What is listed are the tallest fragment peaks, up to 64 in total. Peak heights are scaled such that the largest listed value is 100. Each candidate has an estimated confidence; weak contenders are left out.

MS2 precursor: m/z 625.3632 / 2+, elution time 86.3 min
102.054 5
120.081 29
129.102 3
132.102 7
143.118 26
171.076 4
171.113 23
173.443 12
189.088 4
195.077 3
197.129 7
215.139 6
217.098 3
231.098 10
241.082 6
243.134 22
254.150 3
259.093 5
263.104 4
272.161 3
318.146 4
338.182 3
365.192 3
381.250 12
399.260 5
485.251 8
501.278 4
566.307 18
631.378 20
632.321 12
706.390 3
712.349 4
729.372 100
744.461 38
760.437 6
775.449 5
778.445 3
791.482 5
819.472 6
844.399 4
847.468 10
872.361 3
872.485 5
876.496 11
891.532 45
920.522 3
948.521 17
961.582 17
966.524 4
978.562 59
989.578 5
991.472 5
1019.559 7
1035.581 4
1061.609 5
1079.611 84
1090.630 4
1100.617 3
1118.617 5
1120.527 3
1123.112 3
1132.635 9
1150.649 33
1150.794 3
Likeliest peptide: VATSFIRTIEL
Probability: 99%
Theoretical neutral mass: 1248.7078 Da | Precursor error: +3.2 ppm | Explained intensity: 61% | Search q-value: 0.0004 | Protein's organism: Homo sapiens | Measured neutral mass: 1248.712 Da
Peak assignments:
ion	m/z
E immonium	102.054
F immonium	120.081
y1	132.102
a2	143.118
int. TS-H2O	171.076
b2	171.113
int. TS	189.088
int. TI-H2O	197.129
int. TI	215.139
y2-H2O	243.134
b3-H2O	254.150
b3	272.161
y5	631.378
y6	744.461
b7	775.449
b8	876.496
y7	891.532
a9	961.582
y8	978.562
b9	989.578
y9-H2O	1061.609
y9	1079.611
a10	1090.630
b10-H2O	1100.617
b10	1118.617
y10-H2O	1132.635
y10	1150.649
Probable co-eluting peptide: EEFDPFFRY (2+), giving b2 259.093, y2 338.182, y3 485.251, y4 632.321, y5 729.372, y6 844.399, y7 991.472

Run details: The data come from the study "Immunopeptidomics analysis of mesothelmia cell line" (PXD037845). Sample organism: Homo sapiens. No protease was used to prepare these peptides. Tandem mass spectra were obtained on Orbitrap Fusion.